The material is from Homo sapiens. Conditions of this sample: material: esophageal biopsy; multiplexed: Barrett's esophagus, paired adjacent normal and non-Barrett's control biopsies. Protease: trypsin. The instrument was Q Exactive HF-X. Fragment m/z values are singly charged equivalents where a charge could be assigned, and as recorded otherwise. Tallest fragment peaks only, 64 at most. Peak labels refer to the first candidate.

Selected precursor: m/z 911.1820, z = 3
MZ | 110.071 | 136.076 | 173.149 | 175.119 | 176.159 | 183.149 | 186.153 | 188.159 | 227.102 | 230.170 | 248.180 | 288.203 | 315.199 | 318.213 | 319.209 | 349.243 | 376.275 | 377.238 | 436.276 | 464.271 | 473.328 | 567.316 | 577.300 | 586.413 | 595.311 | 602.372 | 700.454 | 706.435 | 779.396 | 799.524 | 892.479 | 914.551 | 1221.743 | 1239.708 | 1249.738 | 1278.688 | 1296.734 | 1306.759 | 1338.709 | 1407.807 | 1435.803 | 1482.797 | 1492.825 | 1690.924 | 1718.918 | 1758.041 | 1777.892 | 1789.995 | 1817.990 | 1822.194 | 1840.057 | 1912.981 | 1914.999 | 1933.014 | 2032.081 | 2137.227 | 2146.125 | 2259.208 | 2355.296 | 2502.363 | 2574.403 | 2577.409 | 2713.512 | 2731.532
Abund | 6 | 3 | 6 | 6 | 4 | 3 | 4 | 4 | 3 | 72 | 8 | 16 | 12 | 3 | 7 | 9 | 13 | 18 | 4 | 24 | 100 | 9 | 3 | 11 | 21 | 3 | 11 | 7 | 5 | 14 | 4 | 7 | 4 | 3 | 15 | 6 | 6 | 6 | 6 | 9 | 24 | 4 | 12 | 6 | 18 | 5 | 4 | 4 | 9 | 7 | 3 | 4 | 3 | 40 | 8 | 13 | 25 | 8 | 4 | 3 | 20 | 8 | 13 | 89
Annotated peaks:
| m/z | ion |
|---|---|
| 473.328 | y2 |
| 2731.532 | p |
| 230.170 | cleaved tag |
| 1933.014 | b14 |
| 2146.125 | b16 |
| 1435.803 | b9 |
| 464.271 | b2 |
| 595.311 | b3 |
| 377.238 | b1 |
| 1718.918 | b12 |
| 1249.738 | b7 |
| 799.524 | y5 |
| 2137.227 | y16 |
| 376.275 | y1 |
| 1492.825 | b10 |
| 586.413 | y3 |
| 700.454 | y4 |
| 1407.807 | a9 |
| 349.243 | a1 |
| 567.316 | a3 |
| 1817.990 | b13 |
| 2259.208 | b17 |
| 2032.081 | b15 |
| 914.551 | y6 |
| 1306.759 | b8 |
| 1690.924 | a12 |
| 1296.734 | y10 |
| 779.396 | b5 |
| 2355.296 | y18 |
| 892.479 | b6 |
| 1789.995 | a13 |
| 1482.797 | y12 |
| 1221.743 | a7 |
| 436.276 | a2 |
| 577.300 | b3-H2O |
| 1914.999 | b14-H2O |
| 1239.708 | y9 |
| 227.102 | internal PE |
| 1840.057 | y13 |
Suggested sequence: (tmt)-FSMPSLK(tmt)GEGPEVDVNLPK(tmt) (confident)
Mods: a TMT 6/10/11-plex tag on the N-terminus, a TMT 6/10/11-plex tag on K7 and a TMT 6/10/11-plex tag on K19; Intensity explained: 79%; Observed mass: 2730.524 Da